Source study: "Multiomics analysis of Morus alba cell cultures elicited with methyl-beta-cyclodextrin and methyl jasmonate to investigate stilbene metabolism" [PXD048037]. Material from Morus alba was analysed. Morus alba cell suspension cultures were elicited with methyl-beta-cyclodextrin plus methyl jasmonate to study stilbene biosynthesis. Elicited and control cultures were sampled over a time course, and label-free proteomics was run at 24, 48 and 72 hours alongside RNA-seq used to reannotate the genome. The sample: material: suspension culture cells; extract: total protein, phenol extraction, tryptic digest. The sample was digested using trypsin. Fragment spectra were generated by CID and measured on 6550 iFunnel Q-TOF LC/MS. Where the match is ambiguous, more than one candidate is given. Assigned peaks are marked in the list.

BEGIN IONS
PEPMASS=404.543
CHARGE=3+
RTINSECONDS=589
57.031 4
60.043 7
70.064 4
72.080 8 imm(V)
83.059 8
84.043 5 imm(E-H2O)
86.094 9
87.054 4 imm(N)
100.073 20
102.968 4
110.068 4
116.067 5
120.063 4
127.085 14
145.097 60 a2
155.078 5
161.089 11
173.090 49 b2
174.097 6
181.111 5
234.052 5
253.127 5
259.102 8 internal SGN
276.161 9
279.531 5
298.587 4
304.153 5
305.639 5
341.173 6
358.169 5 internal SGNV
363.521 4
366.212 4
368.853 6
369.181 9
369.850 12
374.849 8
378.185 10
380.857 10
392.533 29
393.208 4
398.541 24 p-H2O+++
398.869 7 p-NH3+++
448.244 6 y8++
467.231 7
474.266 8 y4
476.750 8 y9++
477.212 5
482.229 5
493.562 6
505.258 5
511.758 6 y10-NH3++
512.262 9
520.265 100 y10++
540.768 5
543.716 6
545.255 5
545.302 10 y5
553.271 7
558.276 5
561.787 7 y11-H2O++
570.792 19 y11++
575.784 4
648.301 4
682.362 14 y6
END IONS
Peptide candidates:
  ATSGNVHAAVER (99%)
Chemical formula: C49H82N18O18
Theoretical neutral mass: 1210.6054 Da
Bond coverage: 7 of 11
Source protein: Ubiquilin-1 (L484_006581, W9S8S6)
Protein positions: 535-546
Measured neutral mass: 1210.607 Da
Order taken from the database: N5-V6, A9-R12